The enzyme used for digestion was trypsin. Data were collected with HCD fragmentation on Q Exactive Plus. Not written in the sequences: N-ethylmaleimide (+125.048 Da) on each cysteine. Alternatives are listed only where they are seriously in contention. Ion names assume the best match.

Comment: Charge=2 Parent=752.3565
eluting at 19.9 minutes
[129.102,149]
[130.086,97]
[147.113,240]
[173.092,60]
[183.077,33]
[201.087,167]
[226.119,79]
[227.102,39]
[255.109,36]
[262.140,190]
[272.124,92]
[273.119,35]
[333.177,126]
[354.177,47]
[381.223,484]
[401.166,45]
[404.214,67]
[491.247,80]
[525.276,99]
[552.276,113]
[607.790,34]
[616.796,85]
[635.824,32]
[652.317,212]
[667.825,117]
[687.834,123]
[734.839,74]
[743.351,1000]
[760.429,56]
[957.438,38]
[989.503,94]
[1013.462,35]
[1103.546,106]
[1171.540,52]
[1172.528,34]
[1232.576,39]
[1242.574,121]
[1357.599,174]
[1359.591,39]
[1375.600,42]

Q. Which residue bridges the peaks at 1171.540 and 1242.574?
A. The separation is 71.034, consistent with alanine (A) at residue mass 71.037.

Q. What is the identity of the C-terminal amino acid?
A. Lysine, i.e. K.

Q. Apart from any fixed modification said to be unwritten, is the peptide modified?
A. No, there is none to report.

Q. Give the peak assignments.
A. 129.102: y1-H2O, 130.086: y1-NH3, 147.113: y1, 173.092: a2, 183.077: b2-H2O, 201.087: b2, 262.140: y2, 272.124: b3, 333.177: y3, 401.166: b4, 404.214: y4, 491.247: y5, 552.276: y11(2+), 607.790: y12-H2O(2+), 616.796: y12(2+), 652.317: y13(2+), 687.834: y14(2+), 743.351: precursor-H2O(2+), 760.429: y7, 989.503: y10, 1013.462: b10, 1103.546: y11, 1171.540: b12, 1242.574: b13, 1357.599: b14

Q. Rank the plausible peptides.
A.
#1 EAAENGGDRISAADK [confident, 99%]